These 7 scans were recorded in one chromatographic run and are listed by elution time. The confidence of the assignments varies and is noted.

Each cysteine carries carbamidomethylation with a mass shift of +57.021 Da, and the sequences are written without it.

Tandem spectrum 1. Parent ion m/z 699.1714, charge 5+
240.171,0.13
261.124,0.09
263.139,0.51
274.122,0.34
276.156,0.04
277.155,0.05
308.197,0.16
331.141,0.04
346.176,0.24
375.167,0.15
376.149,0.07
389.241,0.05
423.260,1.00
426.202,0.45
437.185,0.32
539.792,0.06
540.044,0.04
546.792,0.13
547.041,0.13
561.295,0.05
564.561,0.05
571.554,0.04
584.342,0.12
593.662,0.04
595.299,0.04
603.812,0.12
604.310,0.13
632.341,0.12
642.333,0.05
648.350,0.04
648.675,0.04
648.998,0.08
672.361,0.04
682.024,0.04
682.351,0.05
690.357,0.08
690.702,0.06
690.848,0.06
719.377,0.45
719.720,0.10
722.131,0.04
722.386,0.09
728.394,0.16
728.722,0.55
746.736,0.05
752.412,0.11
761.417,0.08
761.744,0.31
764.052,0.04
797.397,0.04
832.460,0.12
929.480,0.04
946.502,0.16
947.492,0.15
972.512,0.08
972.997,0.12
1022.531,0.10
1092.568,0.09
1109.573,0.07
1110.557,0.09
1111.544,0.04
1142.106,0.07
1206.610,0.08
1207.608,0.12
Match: unidentified

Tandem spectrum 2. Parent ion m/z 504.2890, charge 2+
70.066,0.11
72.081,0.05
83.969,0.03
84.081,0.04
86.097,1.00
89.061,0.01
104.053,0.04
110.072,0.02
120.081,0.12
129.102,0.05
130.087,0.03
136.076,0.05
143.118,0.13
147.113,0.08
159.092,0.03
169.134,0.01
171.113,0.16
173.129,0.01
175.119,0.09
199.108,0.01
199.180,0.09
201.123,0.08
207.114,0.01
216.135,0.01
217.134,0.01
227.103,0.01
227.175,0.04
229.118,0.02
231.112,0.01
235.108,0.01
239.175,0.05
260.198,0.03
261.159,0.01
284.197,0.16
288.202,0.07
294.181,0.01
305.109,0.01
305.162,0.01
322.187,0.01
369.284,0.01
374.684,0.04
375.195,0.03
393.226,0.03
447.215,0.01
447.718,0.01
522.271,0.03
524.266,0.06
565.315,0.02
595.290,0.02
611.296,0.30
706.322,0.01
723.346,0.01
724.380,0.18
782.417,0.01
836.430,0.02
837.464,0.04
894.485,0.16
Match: IGLFFWPK - low, 50%
Matched peaks:
m/z 86.097: Imm-L/I
m/z 724.380: y5+
m/z 284.197: b3+
m/z 171.113: b2+
m/z 894.485: y7+
m/z 143.118: a2+
m/z 120.081: Imm-F
m/z 70.066: Imm-P
m/z 147.113: y1+
m/z 129.102: y1-H2O+
m/z 837.464: y6+
m/z 84.081: Imm-K-NH3
m/z 159.092: Imm-W
m/z 130.087: y1-NH3+
m/z 261.159: int(LF)

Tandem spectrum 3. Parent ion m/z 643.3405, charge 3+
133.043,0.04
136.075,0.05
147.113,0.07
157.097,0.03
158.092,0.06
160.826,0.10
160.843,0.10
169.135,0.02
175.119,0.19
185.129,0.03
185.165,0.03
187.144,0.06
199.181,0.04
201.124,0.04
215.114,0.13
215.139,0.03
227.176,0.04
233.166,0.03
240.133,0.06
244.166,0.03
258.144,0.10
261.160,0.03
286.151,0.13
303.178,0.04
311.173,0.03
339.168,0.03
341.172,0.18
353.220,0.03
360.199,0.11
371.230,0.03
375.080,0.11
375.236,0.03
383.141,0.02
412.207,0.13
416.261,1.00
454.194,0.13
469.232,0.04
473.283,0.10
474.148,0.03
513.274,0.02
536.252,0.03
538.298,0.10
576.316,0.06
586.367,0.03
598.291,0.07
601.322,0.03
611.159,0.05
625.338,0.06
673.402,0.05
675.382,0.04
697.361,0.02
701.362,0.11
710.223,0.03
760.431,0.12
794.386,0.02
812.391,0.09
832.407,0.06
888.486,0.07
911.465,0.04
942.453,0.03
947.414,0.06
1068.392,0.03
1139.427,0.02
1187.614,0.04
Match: unidentified

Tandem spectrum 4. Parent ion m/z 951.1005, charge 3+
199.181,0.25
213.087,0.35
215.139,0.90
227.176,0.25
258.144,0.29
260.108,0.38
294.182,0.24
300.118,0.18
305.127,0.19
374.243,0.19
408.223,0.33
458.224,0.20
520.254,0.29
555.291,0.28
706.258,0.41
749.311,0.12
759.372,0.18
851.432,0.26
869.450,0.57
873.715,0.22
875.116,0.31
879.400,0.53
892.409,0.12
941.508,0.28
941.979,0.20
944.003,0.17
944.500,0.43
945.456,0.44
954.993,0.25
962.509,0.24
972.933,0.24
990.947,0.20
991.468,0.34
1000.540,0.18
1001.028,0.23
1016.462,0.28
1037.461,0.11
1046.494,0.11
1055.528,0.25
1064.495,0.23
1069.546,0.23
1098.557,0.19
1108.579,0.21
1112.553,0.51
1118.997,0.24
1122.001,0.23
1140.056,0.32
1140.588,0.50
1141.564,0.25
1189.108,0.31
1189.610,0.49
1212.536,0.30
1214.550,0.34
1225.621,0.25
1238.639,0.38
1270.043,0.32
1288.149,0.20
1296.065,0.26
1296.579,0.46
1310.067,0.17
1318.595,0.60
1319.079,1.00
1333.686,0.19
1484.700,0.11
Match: unassigned

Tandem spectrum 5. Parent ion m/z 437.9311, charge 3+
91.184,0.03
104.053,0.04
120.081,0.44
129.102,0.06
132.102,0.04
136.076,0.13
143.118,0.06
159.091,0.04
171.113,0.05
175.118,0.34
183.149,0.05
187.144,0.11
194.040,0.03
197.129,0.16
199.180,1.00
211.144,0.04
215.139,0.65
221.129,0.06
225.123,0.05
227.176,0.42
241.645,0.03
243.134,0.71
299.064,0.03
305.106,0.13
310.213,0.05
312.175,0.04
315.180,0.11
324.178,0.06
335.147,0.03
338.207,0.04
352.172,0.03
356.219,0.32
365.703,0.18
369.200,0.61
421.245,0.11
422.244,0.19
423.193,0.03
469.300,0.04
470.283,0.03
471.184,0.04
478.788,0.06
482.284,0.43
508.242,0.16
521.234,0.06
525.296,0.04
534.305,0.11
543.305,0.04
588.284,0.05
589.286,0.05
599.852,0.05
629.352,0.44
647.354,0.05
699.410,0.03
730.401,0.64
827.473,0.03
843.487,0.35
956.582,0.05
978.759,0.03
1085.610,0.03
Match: no peptide assigned

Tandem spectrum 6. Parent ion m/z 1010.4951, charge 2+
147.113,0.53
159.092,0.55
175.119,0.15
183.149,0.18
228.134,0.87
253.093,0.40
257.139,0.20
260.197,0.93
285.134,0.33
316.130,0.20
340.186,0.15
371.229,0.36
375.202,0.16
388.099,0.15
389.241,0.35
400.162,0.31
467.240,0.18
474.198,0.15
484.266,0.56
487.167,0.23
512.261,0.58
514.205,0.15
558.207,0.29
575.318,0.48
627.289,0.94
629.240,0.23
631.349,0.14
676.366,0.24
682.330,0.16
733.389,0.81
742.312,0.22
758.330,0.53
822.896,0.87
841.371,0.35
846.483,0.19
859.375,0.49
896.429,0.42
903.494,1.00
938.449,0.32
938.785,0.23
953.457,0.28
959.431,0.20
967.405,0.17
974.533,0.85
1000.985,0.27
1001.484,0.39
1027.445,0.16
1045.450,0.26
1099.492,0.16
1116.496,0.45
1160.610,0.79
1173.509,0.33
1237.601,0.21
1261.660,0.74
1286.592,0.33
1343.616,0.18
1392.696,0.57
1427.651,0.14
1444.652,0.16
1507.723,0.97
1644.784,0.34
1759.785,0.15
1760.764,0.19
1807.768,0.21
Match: unknown

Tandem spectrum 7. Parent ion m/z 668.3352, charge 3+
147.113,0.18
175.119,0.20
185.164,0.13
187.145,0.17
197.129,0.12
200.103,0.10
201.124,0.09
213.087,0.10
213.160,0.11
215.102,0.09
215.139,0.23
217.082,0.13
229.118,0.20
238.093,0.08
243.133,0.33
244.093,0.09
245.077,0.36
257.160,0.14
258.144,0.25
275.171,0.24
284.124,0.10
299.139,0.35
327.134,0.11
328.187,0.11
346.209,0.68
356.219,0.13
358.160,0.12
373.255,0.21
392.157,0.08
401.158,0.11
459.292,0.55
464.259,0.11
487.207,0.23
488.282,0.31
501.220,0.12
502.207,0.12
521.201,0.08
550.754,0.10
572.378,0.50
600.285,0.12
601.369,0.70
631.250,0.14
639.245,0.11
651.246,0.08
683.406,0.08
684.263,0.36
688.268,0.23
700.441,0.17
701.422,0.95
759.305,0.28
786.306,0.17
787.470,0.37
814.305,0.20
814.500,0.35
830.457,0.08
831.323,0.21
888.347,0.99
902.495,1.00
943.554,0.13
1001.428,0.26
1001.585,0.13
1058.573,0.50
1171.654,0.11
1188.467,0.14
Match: none found

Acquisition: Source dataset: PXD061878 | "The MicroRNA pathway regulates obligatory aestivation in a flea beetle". The sample under study is from Psylliodes chrysocephalus. The study asks whether the microRNA pathway regulates obligatory summer dormancy (aestivation) in the cabbage stem flea beetle. Female adults fed dsRNA against Dicer-1 and Drosha, or control dsRNA against GFP, were sampled before aestivation (5 days) and during aestivation (15 days), with controls also at 30 days. Whole-body proteomes were compared by label-free quantification. Sample details: material: whole body, adult females (pool of 4). The enzyme used for digestion was trypsin. Instrument: Q Exactive; fragmentation: HCD.